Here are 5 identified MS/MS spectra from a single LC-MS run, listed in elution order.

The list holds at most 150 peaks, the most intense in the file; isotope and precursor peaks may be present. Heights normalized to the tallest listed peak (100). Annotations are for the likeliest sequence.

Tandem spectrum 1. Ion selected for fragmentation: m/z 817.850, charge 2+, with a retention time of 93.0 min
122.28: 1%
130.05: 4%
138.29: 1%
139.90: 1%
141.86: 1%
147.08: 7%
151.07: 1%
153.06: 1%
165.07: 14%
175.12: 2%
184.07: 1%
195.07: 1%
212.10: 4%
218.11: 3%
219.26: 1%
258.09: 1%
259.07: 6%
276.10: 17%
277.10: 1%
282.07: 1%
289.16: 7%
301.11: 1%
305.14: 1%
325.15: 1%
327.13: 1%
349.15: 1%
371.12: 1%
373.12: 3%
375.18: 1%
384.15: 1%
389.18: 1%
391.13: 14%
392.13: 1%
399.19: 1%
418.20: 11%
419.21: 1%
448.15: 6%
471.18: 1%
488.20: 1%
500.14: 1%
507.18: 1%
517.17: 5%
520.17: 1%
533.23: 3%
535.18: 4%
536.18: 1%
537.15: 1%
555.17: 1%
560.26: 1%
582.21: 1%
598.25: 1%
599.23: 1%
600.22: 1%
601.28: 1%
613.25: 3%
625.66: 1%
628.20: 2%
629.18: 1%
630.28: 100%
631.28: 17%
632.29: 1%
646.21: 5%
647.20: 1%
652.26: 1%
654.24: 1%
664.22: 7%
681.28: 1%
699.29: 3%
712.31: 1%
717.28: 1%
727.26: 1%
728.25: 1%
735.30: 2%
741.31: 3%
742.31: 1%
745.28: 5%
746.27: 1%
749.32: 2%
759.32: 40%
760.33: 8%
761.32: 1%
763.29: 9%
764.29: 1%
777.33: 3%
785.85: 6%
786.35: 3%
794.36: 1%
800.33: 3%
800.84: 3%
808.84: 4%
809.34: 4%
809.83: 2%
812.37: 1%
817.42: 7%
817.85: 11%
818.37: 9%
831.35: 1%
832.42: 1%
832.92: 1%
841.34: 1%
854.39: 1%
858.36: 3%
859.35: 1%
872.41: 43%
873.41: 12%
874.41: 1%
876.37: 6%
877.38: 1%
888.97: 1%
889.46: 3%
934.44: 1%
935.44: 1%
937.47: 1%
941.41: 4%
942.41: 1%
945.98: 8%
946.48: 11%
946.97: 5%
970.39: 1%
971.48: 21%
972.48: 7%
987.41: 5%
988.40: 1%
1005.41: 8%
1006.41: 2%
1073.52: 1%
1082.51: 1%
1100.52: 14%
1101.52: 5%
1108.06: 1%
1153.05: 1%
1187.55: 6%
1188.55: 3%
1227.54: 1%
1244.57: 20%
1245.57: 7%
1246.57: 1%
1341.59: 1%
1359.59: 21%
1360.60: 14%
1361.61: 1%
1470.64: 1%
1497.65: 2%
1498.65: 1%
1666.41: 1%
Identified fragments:
y1 +R: 175.12
y2 +N: 289.16
y3 +E: 418.20
y4 +D: 533.23
y5 +P: 630.28
y6 +E: 759.32
y7 +L: 872.41
y8 +V: 971.48
y9 +E: 1100.52
y10 +S: 1187.55
y11 +G: 1244.57
y12 +D: 1359.59
b2 +M[+15.9949]Q: 276.10
b3 +D: 391.13
b4 +G: 448.15
b5 +S: 535.18
b6 +E: 664.22
b7 +V: 763.29
b8 +L: 876.37
b9 +E: 1005.41
y5-NH3: 613.25
y6-H2O: 741.31
y7-H2O: 854.39
y9-H2O: 1082.51
y11-NH3: 1227.54
y12-H2O: 1341.59
b2-CH4SO: 212.10
b2-H2O: 258.09
b2-NH3: 259.07
b3-CH4SO: 327.13
b3-H2O: 373.12
b4-CH4SO: 384.15
b5-H2O: 517.17
b6-CH4SO: 600.22
b6-H2O: 646.21
b7-CH4SO: 699.29
b7-H2O: 745.28
b8-CH4SO: 812.37
b8-H2O: 858.36
b8-NH3: 859.35
b9-CH4SO: 941.41
b9-H2O: 987.41
b9-NH3: 988.40
a5: 507.18
precursor-CH4SO++: 785.85
precursor-H2O++: 808.84
precursor++: 817.85
int(QDG): 301.11
b2 M+1: 277.10
b3 M+1: 392.13
y3 M+1: 419.21
b5 M+1: 536.18
y5 M+1: 631.28
y5 M+2: 632.29
y6 M+1: 760.33
b7 M+1: 764.29
precursor-CH4SO++ M+1: 786.35
precursor-H2O++ M+1: 809.34
precursor-H2O++ M+2: 809.83
y7 M+1: 873.41
y7 M+2: 874.41
b8 M+1: 877.38
y8 M+1: 972.48
b9 M+1: 1006.41
y9 M+1: 1101.52
y10 M+1: 1188.55
y11 M+1: 1245.57
y11 M+2: 1246.57
y12 M+1: 1360.60
y12 M+2: 1361.61
Possible identities:
#1 M[+15.9949]QDGSEVLEPDENR (confidence 99%)
Theoretical neutral mass: 1633.6890 Da

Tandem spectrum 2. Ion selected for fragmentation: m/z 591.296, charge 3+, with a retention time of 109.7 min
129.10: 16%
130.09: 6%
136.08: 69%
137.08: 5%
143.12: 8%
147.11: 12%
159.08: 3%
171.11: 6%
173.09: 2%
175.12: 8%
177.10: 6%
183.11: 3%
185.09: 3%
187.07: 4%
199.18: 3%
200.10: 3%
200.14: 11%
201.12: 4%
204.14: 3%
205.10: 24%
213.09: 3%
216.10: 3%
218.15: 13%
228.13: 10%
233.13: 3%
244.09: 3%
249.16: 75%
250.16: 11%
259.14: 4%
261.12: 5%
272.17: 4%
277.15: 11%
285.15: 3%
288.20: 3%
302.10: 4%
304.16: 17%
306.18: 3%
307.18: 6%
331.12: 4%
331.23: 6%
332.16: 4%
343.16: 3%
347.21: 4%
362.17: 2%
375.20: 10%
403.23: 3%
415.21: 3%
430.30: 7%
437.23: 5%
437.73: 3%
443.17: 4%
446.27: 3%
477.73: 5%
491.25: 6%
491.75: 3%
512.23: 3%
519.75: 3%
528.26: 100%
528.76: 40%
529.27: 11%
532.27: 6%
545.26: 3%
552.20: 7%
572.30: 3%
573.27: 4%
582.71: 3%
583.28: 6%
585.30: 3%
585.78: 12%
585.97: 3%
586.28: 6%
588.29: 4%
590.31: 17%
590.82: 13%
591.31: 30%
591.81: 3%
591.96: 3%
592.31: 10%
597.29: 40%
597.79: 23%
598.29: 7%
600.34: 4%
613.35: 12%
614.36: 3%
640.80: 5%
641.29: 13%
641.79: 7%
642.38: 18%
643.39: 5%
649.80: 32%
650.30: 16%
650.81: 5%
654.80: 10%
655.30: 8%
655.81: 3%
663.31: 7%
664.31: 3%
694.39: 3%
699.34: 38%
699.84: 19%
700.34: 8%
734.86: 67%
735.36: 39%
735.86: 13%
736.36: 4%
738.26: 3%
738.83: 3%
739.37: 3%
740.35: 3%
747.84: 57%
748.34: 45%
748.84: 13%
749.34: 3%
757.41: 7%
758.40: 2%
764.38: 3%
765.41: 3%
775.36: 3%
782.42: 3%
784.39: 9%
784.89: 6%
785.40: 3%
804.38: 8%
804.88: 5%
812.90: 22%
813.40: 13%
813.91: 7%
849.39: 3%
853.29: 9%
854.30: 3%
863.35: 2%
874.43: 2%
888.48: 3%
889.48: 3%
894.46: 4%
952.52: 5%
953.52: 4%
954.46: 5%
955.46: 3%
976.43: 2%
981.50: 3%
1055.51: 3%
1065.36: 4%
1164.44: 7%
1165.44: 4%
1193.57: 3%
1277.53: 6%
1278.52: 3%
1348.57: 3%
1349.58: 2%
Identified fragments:
y1 +R: 175.12
y2 +P: 272.17
y5 +QGR: 613.35
y5++: 307.18
y7++ +TD: 415.21
y9 +PE: 1055.51
y9++: 528.26
y10++ +D: 585.78
y11++ +Q: 649.80
y12++ +V: 699.34
y13++ +A: 734.86
y14++ +V: 784.39
y15++ +G: 812.90
b2 +FG: 205.10
b3 +V: 304.16
b4 +A: 375.20
y9-NH3++: 519.75
y11-H2O++: 640.80
y11-NH3++: 641.29
a2: 177.10
a4: 347.21
int(GVA): 228.13
int(VQD): 343.16
int(DPET): 443.17
y9++ M+1: 528.76
y9++ M+2: 529.27
y10++ M+1: 586.28
y5 M+1: 614.36
y11-NH3++ M+1: 641.79
y11++ M+1: 650.30
y11++ M+2: 650.81
y12++ M+1: 699.84
y12++ M+2: 700.34
y13++ M+1: 735.36
y13++ M+2: 735.86
y13++ M+3: 736.36
y14++ M+1: 784.89
y15++ M+1: 813.40
y15++ M+2: 813.91
Possible identities:
#1 FGVAVQDPETDQGRPR (confidence 99%)
Theoretical neutral mass: 1770.8649 Da

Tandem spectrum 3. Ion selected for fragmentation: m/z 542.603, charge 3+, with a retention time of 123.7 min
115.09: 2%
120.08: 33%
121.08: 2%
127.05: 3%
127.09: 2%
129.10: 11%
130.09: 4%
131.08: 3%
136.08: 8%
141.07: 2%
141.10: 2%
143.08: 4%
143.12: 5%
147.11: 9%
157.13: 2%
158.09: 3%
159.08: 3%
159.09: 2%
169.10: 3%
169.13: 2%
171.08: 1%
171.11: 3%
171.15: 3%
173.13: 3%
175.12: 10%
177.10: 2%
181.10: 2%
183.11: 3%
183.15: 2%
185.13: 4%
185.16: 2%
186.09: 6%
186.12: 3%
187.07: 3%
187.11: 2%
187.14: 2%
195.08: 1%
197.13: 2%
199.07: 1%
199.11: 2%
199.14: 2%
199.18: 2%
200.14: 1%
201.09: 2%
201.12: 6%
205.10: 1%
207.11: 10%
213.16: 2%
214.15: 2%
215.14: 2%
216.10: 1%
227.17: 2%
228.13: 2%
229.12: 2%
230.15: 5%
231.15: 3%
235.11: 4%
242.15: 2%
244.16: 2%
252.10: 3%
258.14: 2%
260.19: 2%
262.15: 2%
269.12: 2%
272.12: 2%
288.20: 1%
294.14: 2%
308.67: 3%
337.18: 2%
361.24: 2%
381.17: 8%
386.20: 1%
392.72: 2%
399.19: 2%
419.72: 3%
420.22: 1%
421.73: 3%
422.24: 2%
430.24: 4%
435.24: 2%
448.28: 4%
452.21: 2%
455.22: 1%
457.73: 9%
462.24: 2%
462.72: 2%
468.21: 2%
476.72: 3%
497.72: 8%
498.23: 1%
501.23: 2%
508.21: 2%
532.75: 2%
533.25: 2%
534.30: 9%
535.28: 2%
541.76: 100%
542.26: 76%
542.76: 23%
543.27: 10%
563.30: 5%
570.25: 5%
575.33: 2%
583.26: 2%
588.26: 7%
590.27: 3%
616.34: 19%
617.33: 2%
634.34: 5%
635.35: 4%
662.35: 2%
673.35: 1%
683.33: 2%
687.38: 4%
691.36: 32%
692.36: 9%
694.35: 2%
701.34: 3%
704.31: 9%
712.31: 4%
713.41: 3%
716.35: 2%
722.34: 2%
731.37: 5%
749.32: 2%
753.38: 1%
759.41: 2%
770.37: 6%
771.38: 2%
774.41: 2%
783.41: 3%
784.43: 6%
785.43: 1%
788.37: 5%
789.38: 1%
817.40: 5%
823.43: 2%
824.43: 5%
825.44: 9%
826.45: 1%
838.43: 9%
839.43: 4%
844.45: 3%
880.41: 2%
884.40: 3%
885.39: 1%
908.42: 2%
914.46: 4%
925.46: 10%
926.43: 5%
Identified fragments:
y1 +K: 147.11
y2 +L: 260.19
y3 +T: 361.24
y4 +S: 448.28
y5 +D: 563.30
y6 +A: 634.34
y7 +G: 691.36
y8 +F: 838.43
y8++: 419.72
y9 +S: 925.46
b2 +GK: 186.12
b4 +AE: 386.20
b5 +D: 501.23
b6 +S: 588.26
b7 +I: 701.34
b8 +S: 788.37
y1-H2O: 129.10
y1-NH3: 130.09
y7-H2O: 673.35
y7-H2O++: 337.18
y9-NH3: 908.42
b2-NH3: 169.10
b3-H2O++: 120.08
b6-H2O: 570.25
b7-H2O: 683.33
b8-H2O: 770.37
y8++ M+1: 420.22
y7 M+1: 692.36
b8-H2O M+1: 771.38
b8 M+1: 789.38
y8 M+1: 839.43
Possible identities:
#1 GKAEDSISFGADSTLK (confidence 99%)
Theoretical neutral mass: 1624.7944 Da

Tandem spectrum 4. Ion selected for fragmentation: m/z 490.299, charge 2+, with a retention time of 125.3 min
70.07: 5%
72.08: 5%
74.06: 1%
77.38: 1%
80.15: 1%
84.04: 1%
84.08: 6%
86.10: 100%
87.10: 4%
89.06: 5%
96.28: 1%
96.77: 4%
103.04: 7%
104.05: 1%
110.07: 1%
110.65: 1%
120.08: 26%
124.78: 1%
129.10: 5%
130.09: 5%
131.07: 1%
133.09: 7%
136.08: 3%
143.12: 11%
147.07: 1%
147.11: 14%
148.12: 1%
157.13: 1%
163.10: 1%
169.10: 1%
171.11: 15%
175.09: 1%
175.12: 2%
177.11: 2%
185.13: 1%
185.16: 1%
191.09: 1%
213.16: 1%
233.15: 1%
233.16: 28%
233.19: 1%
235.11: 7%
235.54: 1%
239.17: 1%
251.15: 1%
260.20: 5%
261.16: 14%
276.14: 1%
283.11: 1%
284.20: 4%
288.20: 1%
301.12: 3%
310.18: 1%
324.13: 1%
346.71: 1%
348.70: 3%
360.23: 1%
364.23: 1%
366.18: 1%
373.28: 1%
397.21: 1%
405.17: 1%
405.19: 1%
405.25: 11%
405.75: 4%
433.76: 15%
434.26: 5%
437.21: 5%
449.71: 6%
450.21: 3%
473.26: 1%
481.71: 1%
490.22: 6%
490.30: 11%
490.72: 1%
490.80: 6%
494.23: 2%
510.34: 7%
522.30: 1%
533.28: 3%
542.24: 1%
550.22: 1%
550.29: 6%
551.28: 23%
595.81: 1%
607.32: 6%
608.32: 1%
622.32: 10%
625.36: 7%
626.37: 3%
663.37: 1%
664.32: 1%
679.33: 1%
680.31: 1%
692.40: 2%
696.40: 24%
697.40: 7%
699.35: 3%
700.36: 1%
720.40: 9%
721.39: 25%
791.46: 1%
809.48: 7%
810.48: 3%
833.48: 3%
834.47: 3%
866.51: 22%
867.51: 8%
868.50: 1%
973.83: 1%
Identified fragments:
y1 +K: 147.11
y2 +I: 260.20
y3 +L: 373.28
y4 +H: 510.34
y5 +D: 625.36
y6 +A: 696.40
y6++: 348.70
y7 +L: 809.48
y7++: 405.25
y8 +G: 866.51
y8++: 433.76
b2 +LG: 171.11
b3 +L: 284.20
b6 +ADH: 607.32
b7 +L: 720.40
b8 +I: 833.48
y1-H2O: 129.10
y1-NH3: 130.09
a2: 143.12
a7: 692.40
precursor++: 490.30
int(LA-CO): 157.13
int(LA): 185.13
int(HL): 251.15
int(ADH): 324.13
int(HLI): 364.23
int(DHL): 366.18
int(LADH): 437.21
imm. K-NH3: 84.08
imm. L/I: 86.10
imm. H: 110.07
imm. L/I M+1: 87.10
y1 M+1: 148.12
y7++ M+1: 405.75
y8++ M+1: 434.26
precursor++ M+1: 490.80
b6 M+1: 608.32
y5 M+1: 626.37
y6 M+1: 697.40
y7 M+1: 810.48
y8 M+1: 867.51
Possible identities:
#1 LGLADHLIK (confidence 99%)
Theoretical neutral mass: 978.5862 Da
Apparently also in the isolation window: FLVAPGSYK (2+, m/z 491.27): b2 261.16, y2 310.18, b3 360.23, y3 397.21, y5 551.28, y6 622.32, y7 721.39, y8 834.47

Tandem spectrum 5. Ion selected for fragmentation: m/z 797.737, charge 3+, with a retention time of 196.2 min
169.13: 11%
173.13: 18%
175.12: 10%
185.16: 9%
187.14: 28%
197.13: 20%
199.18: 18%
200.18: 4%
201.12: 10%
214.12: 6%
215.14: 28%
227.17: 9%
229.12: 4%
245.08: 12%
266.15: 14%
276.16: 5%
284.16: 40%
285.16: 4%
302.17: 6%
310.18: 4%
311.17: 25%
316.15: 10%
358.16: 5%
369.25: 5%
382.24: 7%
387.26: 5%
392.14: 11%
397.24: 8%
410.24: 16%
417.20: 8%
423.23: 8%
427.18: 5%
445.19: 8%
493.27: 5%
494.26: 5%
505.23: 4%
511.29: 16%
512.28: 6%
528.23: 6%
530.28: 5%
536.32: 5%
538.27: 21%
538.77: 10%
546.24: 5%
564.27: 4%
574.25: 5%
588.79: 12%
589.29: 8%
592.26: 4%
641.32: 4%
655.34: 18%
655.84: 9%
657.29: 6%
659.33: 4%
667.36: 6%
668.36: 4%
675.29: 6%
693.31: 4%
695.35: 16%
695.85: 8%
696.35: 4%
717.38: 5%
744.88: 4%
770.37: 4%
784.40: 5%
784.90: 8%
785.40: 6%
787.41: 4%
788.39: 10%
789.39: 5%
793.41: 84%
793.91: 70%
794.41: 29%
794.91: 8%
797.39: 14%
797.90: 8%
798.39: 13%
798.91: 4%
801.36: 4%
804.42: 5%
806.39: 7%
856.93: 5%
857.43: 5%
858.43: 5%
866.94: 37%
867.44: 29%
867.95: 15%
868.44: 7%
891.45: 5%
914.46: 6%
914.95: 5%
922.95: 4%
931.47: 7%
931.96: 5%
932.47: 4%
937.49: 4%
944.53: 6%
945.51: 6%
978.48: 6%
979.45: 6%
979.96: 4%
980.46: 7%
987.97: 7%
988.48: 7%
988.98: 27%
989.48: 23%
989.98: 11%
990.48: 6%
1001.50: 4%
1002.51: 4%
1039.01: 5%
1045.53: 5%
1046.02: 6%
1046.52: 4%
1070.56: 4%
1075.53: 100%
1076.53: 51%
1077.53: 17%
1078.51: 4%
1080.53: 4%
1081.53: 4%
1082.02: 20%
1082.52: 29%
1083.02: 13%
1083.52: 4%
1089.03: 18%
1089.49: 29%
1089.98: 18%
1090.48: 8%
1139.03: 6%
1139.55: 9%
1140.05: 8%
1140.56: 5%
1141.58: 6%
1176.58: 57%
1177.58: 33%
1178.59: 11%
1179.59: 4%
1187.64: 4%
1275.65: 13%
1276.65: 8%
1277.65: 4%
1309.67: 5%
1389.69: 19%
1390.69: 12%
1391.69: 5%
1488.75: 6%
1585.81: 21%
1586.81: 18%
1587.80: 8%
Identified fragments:
y1 +R: 175.12
y2 +T: 276.16
y3 +F: 423.23
y4 +L: 536.32
y5 +M: 667.36
y6 +H: 804.42
y7 +S: 891.45
y8 +S: 978.48
y9 +P: 1075.53
y9++: 538.27
y10 +T: 1176.58
y10++: 588.79
y11 +V: 1275.65
y12 +N: 1389.69
y12++: 695.35
y13 +V: 1488.75
y13++: 744.88
y14 +P: 1585.81
y14++: 793.41
y15++ +F: 866.94
y16++ +E: 931.47
y17++ +D: 988.98
y18++ +I: 1045.53
y19++ +S: 1089.03
y20++ +T: 1139.55
b2 +IT: 215.14
b3 +S: 302.17
b5 +ID: 530.28
b6 +E: 659.33
b7 +F: 806.39
y14-H2O++: 784.40
y14-NH3++: 784.90
y15-NH3++: 858.43
y17-NH3++: 980.46
y19-NH3++: 1080.53
b2-H2O: 197.13
b3-H2O: 284.16
b4-H2O: 397.24
b7-H2O: 788.39
a2: 187.14
int(SI-CO): 173.13
int(SI): 201.12
int(VN): 214.12
int(ID): 229.12
int(DE): 245.08
int(PVN): 311.17
int(SID): 316.15
int(IDE): 358.16
int(DEF): 392.14
int(PVNV): 410.24
int(TSID): 417.20
int(SIDE): 445.19
int(IDEF): 505.23
int(PVNVT): 511.29
b3-H2O M+1: 285.16
y9++ M+1: 538.77
y10++ M+1: 589.29
y5 M+1: 668.36
y12++ M+1: 695.85
y12++ M+2: 696.35
y14-NH3++ M+1: 785.40
b7-H2O M+1: 789.39
y14++ M+1: 793.91
y14++ M+2: 794.41
y14++ M+3: 794.91
y15++ M+1: 867.44
y15++ M+2: 867.95
y15++ M+3: 868.44
y16++ M+1: 931.96
y16++ M+2: 932.47
y17++ M+1: 989.48
y17++ M+2: 989.98
y17++ M+3: 990.48
y18++ M+1: 1046.02
y18++ M+2: 1046.52
y9 M+1: 1076.53
y9 M+2: 1077.53
y20++ M+1: 1140.05
y20++ M+2: 1140.56
y10 M+1: 1177.58
y10 M+2: 1178.59
y10 M+3: 1179.59
y11 M+1: 1276.65
y11 M+2: 1277.65
y12 M+1: 1390.69
y12 M+2: 1391.69
y14 M+1: 1586.81
Possible identities:
#1 ITSIDEFPVNVTPSSHMLFTR (confidence 99%)
Theoretical neutral mass: 2390.1940 Da

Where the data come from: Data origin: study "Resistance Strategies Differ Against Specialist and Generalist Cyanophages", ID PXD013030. Sample details: organism: Synechococcus; treatment: cyanophage infection. enzyme=trypsin. Precursors were fragmented using HCD; instrument: Q Exactive.